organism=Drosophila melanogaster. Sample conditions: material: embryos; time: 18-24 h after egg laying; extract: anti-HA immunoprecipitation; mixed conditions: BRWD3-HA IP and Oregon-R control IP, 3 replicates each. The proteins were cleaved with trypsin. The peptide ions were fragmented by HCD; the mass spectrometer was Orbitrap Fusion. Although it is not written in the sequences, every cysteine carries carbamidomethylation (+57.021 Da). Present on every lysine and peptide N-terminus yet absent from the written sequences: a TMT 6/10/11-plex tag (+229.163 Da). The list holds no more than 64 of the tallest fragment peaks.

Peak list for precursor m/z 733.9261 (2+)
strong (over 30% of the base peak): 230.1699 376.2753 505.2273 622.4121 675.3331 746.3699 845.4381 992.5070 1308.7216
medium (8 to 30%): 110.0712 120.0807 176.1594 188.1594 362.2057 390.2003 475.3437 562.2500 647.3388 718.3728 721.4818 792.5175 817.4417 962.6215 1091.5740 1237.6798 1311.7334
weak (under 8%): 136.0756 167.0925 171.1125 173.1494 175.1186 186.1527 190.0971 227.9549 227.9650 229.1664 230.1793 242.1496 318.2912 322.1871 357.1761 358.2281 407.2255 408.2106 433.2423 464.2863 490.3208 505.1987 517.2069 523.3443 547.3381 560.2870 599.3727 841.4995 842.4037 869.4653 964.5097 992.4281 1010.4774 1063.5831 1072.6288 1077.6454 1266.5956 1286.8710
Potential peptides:
1. CDGLAVFVK (0.99)
Mods: only the fixed ones; Mass error: +0.5 ppm; Matched intensity: 77%; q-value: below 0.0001; Protein: No-mechanoreceptor potential A long isoform (nompA, Q9BMD5); Observed mass: 1465.838 Da; Residues whose order the peaks leave open: none
Peaks accounted for: 120.0807 = Imm-F, 171.1125 = internal GL, 230.1699 = intact tag, 242.1496 = internal GLA, 357.1761 = internal DGLA, 362.2057 = a1, 376.2753 = y1, 390.2003 = b1, 475.3437 = y2, 505.2273 = b2, 562.2500 = b3, 622.4121 = y3, 647.3388 = a4, 675.3331 = b4, 718.3728 = a5, 721.4818 = y4, 746.3699 = b5, 792.5175 = y5, 817.4417 = a6, 845.4381 = b6, 962.6215 = y7, 964.5097 = a7, 992.5070 = b7, 1063.5831 = a8, 1077.6454 = y8, 1091.5740 = b8